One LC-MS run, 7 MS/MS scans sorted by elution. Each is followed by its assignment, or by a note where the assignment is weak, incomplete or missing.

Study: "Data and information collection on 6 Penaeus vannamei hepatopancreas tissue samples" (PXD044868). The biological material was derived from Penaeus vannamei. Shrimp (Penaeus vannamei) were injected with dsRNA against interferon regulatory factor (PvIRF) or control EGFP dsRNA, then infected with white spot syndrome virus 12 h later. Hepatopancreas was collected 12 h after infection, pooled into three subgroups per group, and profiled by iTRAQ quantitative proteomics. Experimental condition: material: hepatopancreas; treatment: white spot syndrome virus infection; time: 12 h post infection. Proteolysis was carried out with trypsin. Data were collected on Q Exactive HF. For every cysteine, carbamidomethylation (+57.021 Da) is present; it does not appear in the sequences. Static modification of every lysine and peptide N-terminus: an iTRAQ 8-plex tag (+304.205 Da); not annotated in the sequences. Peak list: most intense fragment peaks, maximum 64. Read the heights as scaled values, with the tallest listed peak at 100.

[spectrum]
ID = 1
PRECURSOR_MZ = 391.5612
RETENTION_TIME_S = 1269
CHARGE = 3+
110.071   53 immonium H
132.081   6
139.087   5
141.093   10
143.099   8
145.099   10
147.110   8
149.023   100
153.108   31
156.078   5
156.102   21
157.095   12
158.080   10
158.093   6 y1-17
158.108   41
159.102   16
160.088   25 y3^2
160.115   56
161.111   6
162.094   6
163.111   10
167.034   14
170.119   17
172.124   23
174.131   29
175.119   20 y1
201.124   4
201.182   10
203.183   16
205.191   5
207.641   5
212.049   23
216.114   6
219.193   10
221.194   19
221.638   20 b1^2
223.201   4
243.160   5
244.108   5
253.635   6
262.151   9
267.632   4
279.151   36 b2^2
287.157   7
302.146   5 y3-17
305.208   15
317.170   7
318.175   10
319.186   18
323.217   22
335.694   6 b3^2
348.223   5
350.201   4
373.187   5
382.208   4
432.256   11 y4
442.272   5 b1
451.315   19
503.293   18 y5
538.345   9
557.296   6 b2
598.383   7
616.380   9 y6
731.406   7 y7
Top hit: HDLAISGR
Probability: 99%
Neutral mass: 1171.662 Da
Residues the ladder does not order: S6-G7

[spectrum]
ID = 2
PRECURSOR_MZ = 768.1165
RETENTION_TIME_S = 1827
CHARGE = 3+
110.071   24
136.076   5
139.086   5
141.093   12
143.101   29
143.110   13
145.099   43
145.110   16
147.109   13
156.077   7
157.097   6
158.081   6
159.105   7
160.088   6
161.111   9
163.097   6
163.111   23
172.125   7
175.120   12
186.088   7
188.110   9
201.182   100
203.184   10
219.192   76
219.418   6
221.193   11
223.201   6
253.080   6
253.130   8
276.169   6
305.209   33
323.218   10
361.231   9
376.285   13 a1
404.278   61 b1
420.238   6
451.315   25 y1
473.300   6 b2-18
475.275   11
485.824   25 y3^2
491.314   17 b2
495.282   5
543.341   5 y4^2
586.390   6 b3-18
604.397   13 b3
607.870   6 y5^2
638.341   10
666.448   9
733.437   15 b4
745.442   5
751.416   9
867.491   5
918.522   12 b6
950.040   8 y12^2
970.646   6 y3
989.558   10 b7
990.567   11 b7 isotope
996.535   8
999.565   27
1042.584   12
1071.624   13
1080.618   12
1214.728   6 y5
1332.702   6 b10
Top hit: VSIEGQAVEDSKK
Probability: 99%
Neutral mass: 2301.328 Da
Residues the ladder does not order: G5-Q6, S11-K12

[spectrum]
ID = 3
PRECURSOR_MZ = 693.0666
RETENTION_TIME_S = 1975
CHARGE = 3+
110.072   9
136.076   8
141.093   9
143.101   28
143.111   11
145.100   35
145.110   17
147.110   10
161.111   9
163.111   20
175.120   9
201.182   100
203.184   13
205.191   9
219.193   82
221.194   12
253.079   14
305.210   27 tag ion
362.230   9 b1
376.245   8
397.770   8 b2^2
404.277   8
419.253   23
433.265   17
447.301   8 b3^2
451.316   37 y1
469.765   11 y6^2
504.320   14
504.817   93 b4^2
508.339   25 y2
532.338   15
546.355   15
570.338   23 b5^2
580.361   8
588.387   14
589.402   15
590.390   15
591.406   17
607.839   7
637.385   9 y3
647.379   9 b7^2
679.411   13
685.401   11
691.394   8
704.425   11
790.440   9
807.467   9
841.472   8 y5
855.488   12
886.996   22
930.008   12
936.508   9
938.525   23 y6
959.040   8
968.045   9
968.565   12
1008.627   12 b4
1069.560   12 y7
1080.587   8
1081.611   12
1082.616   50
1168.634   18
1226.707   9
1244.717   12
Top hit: GKVDMPGFEGK
Probability: 99%
Neutral mass: 2076.178 Da
Residues the ladder does not order: none

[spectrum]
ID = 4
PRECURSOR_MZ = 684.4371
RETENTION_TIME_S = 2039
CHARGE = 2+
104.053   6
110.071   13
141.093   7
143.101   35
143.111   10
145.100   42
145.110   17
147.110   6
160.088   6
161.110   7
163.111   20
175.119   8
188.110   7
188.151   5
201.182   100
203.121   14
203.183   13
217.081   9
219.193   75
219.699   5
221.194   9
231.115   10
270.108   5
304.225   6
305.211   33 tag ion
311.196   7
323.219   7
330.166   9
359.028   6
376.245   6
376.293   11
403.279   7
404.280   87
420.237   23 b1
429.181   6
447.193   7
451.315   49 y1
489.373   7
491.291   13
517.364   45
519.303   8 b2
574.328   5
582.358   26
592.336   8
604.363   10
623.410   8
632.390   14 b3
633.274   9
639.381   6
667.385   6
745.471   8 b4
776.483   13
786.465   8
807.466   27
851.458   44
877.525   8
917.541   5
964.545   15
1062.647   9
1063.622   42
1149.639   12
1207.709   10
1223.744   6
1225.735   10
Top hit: DVLLTAK
Probability: 60%
Next best: DVLITAK (25%)
Neutral mass: 1366.860 Da

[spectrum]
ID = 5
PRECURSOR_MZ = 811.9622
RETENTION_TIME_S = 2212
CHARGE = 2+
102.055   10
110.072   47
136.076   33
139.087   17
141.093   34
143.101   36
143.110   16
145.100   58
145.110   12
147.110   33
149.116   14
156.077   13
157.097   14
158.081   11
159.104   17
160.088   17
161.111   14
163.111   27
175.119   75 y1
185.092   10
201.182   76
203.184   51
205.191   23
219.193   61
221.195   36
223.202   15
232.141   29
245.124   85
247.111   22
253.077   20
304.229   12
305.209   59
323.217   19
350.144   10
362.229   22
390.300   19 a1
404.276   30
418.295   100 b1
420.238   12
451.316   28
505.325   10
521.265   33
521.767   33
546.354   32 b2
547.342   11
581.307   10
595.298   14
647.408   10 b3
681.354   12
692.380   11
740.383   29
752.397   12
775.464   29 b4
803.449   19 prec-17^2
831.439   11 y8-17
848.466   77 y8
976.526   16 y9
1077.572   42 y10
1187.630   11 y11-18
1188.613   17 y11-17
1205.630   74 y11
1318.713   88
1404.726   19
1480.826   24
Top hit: IQTQPGFASTLR
Probability: 90%
Neutral mass: 1621.910 Da
Residues the ladder does not order: P5-L11

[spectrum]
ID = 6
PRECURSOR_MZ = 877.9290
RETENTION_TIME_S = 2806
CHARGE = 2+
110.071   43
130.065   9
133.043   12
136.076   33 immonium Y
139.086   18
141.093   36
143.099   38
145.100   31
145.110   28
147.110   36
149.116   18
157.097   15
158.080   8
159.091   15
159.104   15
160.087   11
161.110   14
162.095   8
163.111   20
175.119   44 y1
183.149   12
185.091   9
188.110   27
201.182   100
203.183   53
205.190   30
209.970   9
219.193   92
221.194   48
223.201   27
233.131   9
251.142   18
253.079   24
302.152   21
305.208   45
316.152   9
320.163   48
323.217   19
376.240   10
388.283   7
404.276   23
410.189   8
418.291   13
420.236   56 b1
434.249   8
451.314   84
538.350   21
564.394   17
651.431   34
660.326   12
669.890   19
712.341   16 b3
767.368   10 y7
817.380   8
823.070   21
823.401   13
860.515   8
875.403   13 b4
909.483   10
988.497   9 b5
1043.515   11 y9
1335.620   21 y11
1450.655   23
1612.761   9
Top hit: DYEYIFSAASER
Probability: 90%
Neutral mass: 1753.843 Da
Residues the ladder does not order: Y2-E3, F6-E11

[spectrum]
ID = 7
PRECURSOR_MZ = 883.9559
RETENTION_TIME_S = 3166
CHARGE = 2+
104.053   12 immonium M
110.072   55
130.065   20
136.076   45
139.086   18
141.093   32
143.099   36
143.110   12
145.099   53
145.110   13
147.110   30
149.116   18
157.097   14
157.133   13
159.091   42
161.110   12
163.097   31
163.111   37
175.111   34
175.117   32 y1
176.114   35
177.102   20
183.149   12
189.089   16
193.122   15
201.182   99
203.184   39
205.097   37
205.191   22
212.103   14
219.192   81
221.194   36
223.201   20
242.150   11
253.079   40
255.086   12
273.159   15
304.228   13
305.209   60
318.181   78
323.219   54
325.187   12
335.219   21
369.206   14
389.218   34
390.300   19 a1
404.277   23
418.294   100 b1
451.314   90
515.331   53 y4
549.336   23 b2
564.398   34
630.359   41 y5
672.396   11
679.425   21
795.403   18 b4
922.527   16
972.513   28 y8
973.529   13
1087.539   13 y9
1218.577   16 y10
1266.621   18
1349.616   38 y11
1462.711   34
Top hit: IMMDNIDDVLQR
Probability: 99%
Neutral mass: 1765.897 Da
Residues the ladder does not order: N5-D7, V9-Q11